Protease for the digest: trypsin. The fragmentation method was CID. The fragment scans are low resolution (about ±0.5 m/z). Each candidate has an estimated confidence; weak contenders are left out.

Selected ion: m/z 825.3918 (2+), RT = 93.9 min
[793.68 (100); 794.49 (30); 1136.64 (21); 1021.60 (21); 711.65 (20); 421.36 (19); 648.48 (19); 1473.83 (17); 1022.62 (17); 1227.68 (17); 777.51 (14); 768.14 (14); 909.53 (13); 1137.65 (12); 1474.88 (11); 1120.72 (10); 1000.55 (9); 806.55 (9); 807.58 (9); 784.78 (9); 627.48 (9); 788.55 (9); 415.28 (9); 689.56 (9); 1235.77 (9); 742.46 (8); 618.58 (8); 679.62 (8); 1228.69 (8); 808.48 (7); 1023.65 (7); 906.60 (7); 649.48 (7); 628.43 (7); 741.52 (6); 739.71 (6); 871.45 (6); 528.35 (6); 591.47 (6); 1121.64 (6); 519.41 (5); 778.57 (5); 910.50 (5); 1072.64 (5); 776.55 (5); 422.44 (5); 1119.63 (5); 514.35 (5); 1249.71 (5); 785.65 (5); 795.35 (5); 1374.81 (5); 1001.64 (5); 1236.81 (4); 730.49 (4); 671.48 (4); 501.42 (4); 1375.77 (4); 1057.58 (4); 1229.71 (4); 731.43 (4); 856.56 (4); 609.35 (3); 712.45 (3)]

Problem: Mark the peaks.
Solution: 519.41 = y4+, 794.49 = y6+ +QM[Oxidation], 909.53 = y7+ +D, 1022.62 = y8+ +I, 1136.64 = y9+ +N, 1235.77 = y10+ +V, 618.58 = y10++, 711.65 = y11++ +W, 768.14 = y12++ +L, 415.28 = b3+ +DLW, 514.35 = b4+ +V, 628.43 = b5+ +N, 741.52 = b6+ +I, 856.56 = b7+ +D, 501.42 = y4-H2O+, 648.48 = y5-H2O+, 776.55 = y6-H2O+, 777.51 = y6-NH3+, 1119.63 = y9-NH3+, 778.57 = y6-NH3+ isotope, 795.35 = y6+ isotope, 910.50 = y7+ isotope, 1023.65 = y8+ isotope, 1137.65 = y9+ isotope, 1236.81 = y10+ isotope

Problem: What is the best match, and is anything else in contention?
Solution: DLWVNIDQM[Oxidation]EKDK, probability 99%

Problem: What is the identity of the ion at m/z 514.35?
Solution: The ion b4+ gives the peak at m/z 514.35; it corresponds to the first 4 residues (DLWV), charge 1+.

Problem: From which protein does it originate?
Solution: Plexin domain-containing protein 2 (PLXDC2, Q6UX71), residues 130 to 142.

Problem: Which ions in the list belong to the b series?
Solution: b3, b4, b5, b6 and b7.

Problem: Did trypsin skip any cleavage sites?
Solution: 1, located after K11.